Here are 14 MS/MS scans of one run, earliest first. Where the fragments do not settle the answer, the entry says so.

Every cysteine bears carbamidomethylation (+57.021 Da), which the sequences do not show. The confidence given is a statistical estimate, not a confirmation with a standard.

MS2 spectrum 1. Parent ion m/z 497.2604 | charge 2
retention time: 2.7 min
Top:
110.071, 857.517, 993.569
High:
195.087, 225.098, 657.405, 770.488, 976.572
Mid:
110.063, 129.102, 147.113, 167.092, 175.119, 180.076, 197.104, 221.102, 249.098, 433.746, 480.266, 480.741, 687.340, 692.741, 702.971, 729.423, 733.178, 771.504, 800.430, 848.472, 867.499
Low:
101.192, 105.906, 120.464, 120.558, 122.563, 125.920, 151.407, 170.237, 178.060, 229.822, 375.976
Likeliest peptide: unassigned

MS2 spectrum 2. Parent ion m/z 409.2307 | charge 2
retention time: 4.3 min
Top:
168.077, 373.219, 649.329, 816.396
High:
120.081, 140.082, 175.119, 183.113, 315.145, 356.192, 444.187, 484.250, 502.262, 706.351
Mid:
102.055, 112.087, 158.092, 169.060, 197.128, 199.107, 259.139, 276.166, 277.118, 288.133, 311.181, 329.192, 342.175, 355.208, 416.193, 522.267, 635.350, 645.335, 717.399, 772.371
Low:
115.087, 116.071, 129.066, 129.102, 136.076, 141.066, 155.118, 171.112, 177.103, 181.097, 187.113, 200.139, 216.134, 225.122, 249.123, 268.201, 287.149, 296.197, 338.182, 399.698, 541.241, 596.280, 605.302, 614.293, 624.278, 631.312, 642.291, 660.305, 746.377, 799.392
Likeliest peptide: unknown

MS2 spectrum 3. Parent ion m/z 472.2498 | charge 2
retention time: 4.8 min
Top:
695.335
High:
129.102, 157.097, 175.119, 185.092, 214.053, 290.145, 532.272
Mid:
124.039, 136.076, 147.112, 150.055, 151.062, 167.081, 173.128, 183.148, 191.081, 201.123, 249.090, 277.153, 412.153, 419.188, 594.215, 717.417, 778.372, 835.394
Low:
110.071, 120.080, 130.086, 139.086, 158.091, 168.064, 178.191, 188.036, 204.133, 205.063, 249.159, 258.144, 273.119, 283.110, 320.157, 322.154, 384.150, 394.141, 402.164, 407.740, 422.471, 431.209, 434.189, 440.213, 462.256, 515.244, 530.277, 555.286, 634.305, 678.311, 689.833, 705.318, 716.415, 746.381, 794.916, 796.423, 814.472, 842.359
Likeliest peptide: none found

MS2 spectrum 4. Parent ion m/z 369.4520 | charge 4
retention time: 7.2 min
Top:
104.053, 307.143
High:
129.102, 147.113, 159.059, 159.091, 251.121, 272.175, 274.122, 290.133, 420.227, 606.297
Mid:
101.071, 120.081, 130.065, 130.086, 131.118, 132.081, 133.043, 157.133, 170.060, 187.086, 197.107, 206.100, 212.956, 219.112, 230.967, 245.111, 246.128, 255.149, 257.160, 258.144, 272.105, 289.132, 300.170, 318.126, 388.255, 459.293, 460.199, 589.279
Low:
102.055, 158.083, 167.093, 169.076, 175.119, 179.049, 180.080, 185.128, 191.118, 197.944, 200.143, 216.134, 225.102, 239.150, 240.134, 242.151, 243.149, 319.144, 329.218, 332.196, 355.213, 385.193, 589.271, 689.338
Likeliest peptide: none found

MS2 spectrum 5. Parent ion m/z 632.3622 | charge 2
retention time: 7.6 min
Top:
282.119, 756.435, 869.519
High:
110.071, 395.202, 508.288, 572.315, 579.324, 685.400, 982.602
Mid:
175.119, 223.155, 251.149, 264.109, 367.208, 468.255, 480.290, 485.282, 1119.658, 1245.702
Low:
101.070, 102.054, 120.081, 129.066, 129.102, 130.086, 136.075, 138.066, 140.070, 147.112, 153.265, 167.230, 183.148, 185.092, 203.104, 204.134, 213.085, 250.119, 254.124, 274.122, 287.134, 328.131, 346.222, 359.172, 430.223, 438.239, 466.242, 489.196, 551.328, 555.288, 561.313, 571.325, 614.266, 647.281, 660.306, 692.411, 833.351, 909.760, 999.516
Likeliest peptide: SGHLLAISPGGVR (99%)
PTMs: none
Residues whose order the peaks leave open: S1-G2, P9-V12
Marked peaks: 869.519 -> y9, 282.119 -> b3, 756.435 -> y8, 982.602 -> y10, 395.202 -> b4, 685.400 -> y7, 110.071 -> imm. H, 572.315 -> y6, 508.288 -> b5, 579.324 -> b6, 367.208 -> a4, 175.119 -> y1, 485.282 -> y5, 1119.658 -> y11, 264.109 -> b3-H2O, 468.255 -> y5-NH3, 251.149 -> int. HL, 223.155 -> int. HL-CO, 480.290 -> a5, 254.124 -> a3, 692.411 -> b7, 185.092 -> int. SP, 551.328 -> y11-H2O^2, 555.288 -> y6-NH3, 561.313 -> b6-H2O

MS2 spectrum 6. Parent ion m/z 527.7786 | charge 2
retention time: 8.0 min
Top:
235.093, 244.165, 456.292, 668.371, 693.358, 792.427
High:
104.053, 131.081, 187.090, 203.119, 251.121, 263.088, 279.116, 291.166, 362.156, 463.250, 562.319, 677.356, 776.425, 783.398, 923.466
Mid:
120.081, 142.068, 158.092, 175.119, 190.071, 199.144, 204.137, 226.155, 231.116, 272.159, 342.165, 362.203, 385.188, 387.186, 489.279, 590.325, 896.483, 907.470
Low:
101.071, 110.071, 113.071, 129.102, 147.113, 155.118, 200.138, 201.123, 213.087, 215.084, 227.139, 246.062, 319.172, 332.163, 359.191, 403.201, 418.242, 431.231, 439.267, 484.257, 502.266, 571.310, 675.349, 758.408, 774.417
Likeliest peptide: no confident match

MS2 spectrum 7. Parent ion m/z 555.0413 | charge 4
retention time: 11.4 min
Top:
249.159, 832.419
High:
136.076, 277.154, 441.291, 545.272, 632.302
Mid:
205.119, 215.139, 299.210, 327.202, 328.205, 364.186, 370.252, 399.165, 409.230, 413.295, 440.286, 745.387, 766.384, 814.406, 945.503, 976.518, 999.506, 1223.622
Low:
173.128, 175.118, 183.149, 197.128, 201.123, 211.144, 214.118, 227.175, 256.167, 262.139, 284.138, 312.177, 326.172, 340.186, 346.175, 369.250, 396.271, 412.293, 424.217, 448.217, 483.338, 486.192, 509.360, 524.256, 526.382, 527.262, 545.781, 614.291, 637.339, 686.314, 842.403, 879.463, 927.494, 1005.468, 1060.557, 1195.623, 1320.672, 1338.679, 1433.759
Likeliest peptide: ELTALLHHYYPIEIDPHR (90%)
PTMs: none
Residues whose order the peaks leave open: E1-Y10
Marked peaks: 136.076 -> imm. Y, 409.230 -> y3, 766.384 -> y6, 205.119 -> y3^2, 1223.622 -> b10-H2O, 976.518 -> y8, 215.139 -> a2, 637.339 -> y5, 524.256 -> y4, 1060.557 -> b9-H2O, 312.177 -> y2, 879.463 -> y7, 340.186 -> int. PIE, 175.118 -> y1, 326.172 -> b3-H2O, 1433.759 -> b12-H2O, 1338.679 -> b11, 1320.672 -> b11-H2O

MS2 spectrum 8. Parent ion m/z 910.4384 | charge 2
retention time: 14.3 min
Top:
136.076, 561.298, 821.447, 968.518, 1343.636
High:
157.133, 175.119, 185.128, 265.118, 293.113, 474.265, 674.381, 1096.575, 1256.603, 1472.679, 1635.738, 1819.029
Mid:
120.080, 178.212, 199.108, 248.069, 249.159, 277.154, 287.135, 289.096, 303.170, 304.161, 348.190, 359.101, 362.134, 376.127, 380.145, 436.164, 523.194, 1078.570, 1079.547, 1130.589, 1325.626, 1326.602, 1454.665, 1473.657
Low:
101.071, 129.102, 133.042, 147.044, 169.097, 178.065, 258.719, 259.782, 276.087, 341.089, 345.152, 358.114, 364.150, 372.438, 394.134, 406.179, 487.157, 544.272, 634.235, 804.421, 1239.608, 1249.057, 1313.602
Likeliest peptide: ALYESCQFFLSGLER (99%)
PTMs: only the fixed ones
Residues whose order the peaks leave open: A1-L2, G12-L13
Marked peaks: 136.076 -> imm. Y, 1343.636 -> y11, 968.518 -> y8, 821.447 -> y7, 561.298 -> y5, 674.381 -> y6, 1096.575 -> y9, 1256.603 -> y10, 1472.679 -> y12, 157.133 -> a2, 293.113 -> int. YE, 474.265 -> y4, 175.119 -> y1, 185.128 -> b2, 265.118 -> int. YE-CO, 1635.738 -> y13, 1079.547 -> y9-NH3, 348.190 -> b3, 1454.665 -> y12-H2O, 380.145 -> int. YES, 289.096 -> int. CQ, 304.161 -> y2, 376.127 -> int. SCQ, 249.159 -> int. LY-CO, 1326.602 -> y11-NH3, 436.164 -> int. CQF, 248.069 -> int. SC, 523.194 -> int. SCQF, 120.080 -> imm. F, 287.135 -> y2-NH3, 1078.570 -> y9-H2O, 277.154 -> int. LY, 1325.626 -> y11-H2O, 362.134 -> int. YES-H2O, 101.071 -> imm. Q, 544.272 -> y5-NH3, 133.042 -> imm. C(cam), 804.421 -> y7-NH3, 358.114 -> int. SCQ-H2O

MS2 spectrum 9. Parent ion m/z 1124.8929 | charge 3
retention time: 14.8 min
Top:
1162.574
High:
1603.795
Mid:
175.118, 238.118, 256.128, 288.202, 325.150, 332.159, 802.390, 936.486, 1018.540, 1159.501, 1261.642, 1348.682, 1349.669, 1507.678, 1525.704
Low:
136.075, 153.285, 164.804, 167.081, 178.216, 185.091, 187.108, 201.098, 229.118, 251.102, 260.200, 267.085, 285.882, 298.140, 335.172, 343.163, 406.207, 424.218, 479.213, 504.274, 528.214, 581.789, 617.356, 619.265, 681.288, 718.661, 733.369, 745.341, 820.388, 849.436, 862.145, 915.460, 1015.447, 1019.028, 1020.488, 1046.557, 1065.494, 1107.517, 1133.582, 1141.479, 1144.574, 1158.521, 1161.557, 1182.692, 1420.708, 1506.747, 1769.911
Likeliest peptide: YSVEASSPGHGSPLSSLLPSASVPESMTISELR (90%)
PTMs: none
Residues whose order the peaks leave open: Y1-S2, V3-E4, A5-H10, G11-S12, P13-L18, S20-A21, P24-E25, M27-T28, S30-E31
Marked peaks: 1162.574 -> y10, 1603.795 -> y15, 1159.501 -> b12, 1348.682 -> y12, 1525.704 -> b16-H2O, 238.118 -> int. PSA-H2O, 936.486 -> y8, 1261.642 -> y11, 175.118 -> y1, 288.202 -> y2, 802.390 -> y15^2, 256.128 -> int. PSA, 332.159 -> b3-H2O, 185.091 -> int. SP, 1506.747 -> y14, 849.436 -> y7, 136.075 -> imm. Y, 1015.447 -> b10, 1144.574 -> y10-H2O, 581.789 -> y10^2, 229.118 -> int. VE, 167.081 -> int. SP-H2O, 251.102 -> b2, 617.356 -> y5, 504.274 -> y4, 479.213 -> b4, 1141.479 -> b12-H2O, 619.265 -> b6-H2O, 187.108 -> int. SV

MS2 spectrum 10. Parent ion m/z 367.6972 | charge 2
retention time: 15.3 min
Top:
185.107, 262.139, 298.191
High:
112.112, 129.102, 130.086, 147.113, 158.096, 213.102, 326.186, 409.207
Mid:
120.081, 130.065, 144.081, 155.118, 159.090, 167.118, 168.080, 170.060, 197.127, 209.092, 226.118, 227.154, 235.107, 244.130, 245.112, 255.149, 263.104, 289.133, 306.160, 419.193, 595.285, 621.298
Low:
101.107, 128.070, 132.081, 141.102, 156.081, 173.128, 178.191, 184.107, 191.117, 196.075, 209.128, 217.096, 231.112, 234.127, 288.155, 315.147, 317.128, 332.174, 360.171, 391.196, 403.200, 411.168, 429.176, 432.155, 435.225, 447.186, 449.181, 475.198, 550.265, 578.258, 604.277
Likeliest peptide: none found

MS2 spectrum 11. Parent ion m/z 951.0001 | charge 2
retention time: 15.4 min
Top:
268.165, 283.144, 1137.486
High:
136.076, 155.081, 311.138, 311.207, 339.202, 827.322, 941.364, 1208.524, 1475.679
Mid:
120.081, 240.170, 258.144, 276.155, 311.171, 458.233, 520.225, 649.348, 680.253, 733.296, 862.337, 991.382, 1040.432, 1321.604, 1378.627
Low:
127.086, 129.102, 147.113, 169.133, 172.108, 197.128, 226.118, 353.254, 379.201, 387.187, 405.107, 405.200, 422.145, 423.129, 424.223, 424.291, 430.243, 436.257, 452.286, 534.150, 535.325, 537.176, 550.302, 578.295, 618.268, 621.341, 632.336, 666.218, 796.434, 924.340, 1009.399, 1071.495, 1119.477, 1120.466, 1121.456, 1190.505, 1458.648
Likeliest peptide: unidentified

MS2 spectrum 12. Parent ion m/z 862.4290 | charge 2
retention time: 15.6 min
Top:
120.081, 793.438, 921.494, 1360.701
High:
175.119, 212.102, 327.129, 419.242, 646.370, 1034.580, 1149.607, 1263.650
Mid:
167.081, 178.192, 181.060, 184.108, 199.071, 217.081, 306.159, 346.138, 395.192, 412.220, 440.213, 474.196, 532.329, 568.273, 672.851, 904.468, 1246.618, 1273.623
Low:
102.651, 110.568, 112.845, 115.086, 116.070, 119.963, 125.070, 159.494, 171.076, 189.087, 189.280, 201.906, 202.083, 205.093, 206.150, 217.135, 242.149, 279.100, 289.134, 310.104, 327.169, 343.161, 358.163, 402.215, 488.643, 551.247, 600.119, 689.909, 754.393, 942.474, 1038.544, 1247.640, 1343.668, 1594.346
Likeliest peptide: ESFPNDLQFNILMR (99%)
PTMs: none
Residues whose order the peaks leave open: E1-S2
Marked peaks: 1360.701 -> y11, 921.494 -> y7, 793.438 -> y6, 120.081 -> imm. F, 327.129 -> int. PND, 1034.580 -> y8, 1149.607 -> y9, 1263.650 -> y10, 646.370 -> y5, 212.102 -> int. PN, 419.242 -> y3, 175.119 -> y1, 199.071 -> b2-H2O, 306.159 -> y2, 904.468 -> y7-NH3, 440.213 -> int. PNDL, 217.081 -> b2, 532.329 -> y4, 474.196 -> int. FPND, 346.138 -> b3-H2O, 184.108 -> int. PN-CO, 568.273 -> int. PNDLQ, 1246.618 -> y10-NH3, 1343.668 -> y11-NH3, 754.393 -> y12^2, 289.134 -> y2-NH3, 402.215 -> y3-NH3, 343.161 -> int. NDL, 189.087 -> a2, 242.149 -> int. LQ

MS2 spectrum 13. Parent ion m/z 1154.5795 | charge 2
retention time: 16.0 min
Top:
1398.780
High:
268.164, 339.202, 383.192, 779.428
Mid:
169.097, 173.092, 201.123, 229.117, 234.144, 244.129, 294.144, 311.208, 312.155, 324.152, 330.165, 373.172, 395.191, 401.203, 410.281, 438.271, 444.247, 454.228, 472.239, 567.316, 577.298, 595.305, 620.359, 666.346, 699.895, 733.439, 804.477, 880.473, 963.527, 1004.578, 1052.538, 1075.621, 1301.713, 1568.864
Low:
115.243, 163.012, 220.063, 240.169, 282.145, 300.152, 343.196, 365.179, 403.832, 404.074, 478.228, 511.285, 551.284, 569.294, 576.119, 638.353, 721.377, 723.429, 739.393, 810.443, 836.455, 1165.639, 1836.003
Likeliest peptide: unknown

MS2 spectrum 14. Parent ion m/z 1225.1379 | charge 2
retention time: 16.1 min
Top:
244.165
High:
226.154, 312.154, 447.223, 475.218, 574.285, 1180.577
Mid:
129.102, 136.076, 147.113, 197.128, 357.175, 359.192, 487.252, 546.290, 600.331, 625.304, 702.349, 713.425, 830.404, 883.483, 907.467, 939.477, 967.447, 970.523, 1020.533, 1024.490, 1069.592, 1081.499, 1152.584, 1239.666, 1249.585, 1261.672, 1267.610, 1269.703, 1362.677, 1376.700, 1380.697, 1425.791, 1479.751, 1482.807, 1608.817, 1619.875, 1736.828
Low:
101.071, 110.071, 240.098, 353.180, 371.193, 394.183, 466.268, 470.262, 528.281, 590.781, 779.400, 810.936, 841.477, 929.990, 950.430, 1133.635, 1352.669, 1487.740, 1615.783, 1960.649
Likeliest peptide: unknown

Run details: Sample details: material: cells. The sample was digested using trypsin. Measured on Orbitrap Fusion Lumos.